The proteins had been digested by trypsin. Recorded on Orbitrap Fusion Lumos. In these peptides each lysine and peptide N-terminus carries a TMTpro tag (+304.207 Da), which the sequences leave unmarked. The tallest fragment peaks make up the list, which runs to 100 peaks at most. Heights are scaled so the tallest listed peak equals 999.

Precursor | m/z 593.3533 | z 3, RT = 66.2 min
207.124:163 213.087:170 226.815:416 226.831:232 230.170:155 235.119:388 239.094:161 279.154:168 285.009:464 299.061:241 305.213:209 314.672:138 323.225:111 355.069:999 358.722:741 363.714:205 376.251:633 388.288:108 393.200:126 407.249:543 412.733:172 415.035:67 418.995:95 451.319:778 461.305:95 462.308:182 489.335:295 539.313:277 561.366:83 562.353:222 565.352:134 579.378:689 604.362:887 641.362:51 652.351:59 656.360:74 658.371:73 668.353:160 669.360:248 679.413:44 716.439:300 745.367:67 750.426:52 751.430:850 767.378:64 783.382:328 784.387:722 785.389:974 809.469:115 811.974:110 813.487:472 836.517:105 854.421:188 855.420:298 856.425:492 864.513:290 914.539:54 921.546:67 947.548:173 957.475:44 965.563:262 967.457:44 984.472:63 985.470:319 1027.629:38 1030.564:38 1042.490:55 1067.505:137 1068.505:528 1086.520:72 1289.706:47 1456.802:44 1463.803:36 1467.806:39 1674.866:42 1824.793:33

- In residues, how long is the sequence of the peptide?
  Its length is 10 residues.

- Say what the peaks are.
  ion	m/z
y1+	451.319
y2+	579.378
y3+	716.439
y3++	358.722
y4+	813.487
y4++	407.249
y5+	914.539
y6+	1027.629
y8+	1289.706
b1+	376.251
b2+	489.335
b3+	604.362
b4+	751.430
b5+	864.513
b6+	965.563
y2-H2O+	561.366
y2-NH3+	562.353
b6-H2O+	947.548
a5+	836.517
whole tag	305.213

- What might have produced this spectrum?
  {"ALN[Deamidated]FLTPHQK": "99%"}

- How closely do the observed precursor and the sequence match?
  Taking 593.3534 as the calculated m/z, the error equals -0.2 ppm.

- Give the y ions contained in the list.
  y1, y2, y3, y4, y5, y6 and y8.